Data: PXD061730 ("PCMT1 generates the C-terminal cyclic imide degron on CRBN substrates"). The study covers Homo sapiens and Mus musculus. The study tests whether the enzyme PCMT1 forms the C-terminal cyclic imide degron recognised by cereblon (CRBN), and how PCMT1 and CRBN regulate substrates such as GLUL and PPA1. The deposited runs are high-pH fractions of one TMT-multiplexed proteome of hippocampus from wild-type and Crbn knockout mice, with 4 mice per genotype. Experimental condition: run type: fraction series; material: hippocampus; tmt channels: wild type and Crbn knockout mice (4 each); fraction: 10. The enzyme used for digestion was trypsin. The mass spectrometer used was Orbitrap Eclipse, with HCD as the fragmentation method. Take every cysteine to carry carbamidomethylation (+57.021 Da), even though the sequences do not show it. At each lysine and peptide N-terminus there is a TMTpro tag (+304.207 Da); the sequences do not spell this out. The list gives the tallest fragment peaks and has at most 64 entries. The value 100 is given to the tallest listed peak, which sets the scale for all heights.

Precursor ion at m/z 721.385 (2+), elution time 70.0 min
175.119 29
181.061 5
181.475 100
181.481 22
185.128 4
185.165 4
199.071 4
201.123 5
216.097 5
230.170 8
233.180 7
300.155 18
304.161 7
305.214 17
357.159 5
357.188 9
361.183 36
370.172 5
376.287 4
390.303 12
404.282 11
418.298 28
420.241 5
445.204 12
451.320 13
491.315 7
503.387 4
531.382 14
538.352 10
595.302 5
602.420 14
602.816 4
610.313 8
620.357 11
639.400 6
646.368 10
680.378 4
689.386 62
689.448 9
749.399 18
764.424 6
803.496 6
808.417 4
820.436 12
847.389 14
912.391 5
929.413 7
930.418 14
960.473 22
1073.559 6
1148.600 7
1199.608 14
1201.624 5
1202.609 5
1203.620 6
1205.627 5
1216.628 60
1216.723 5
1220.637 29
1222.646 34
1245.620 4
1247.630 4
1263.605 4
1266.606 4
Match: LIASNSTM[Oxidation]ER
Probability: 0.90
Close rivals: n/a
Theoretical neutral mass: 1440.7567 Da | Share of listed intensity explained: 28%
Peak labels: y_1 175.119; y_2 304.161; b_1 418.298; b_2 531.382; b_3 602.420; b_4 689.448; b_5 803.496; y_8-CH4SO 847.389; y_9-CH4SO 960.473; a_1 390.303; a_2 503.387; parent-CH4SO++ 689.386; intact tag 305.214